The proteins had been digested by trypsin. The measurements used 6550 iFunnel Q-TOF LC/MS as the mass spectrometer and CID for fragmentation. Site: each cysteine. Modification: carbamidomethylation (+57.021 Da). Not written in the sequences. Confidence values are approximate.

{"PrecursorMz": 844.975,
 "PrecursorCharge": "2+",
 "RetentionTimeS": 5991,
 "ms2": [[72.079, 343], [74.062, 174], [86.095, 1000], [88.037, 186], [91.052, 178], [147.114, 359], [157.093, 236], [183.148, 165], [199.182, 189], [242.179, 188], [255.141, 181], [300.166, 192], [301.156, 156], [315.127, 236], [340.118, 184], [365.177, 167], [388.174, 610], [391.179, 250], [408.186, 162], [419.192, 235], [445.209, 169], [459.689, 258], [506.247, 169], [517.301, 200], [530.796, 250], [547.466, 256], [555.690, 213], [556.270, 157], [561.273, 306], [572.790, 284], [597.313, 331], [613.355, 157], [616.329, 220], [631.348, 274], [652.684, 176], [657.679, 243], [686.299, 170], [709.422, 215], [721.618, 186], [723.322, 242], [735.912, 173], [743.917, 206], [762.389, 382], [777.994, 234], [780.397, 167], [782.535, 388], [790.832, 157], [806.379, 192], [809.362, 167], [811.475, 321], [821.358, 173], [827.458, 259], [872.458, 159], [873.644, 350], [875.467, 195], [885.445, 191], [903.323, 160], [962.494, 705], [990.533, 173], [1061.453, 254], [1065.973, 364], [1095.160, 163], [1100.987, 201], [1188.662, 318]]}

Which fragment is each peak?
147.114 y1, 517.301 y4, 631.348 y5, 762.389 y6, 875.467 y7, 962.494 y8, 1188.662 y10, 743.917 y13++, 597.313 b6-NH3, 709.422 b7-H2O, 86.095 Imm-L/I

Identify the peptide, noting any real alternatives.
TTNALLISLMNQLEK
Posterior probability: 0.90